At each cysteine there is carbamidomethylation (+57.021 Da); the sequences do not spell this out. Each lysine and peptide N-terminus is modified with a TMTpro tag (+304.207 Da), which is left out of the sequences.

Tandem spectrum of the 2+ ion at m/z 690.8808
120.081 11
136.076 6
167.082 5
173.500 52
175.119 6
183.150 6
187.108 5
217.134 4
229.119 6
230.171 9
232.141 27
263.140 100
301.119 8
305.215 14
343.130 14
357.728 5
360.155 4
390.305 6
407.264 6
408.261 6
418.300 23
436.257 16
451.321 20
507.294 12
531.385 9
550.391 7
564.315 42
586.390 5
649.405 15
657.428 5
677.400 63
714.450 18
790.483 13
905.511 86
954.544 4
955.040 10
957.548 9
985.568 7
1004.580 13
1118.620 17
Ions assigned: y2 at 263.140, b1 at 436.257, b2 at 507.294, b3 at 564.315, b4 at 677.400, b5 at 790.483, b6 at 905.511, b7 at 1004.580, b8 at 1118.620, y3-NH3 at 360.155, a1 at 408.261, a4 at 649.405, LD internal at 229.119, Imm-F at 120.081, whole tag at 305.215
Interpretation: MAGILDVNPF
Reliability: 0.99
Modifications: only the fixed ones
Formula: C57[13C]7H102N12[15N]2O17S
Mass error: +1.9 ppm
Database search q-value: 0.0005
Cleavage: one end was not made by the enzyme
Stretches of unproven order: P9-F10

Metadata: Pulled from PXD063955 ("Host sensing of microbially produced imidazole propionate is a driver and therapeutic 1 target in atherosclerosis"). Taxonomy: Mus musculus. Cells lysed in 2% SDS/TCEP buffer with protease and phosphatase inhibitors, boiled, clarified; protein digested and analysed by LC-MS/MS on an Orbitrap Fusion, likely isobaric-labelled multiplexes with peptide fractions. The peptides come from proteins digested with trypsin. The measurements used Orbitrap Fusion as the mass spectrometer and HCD for fragmentation.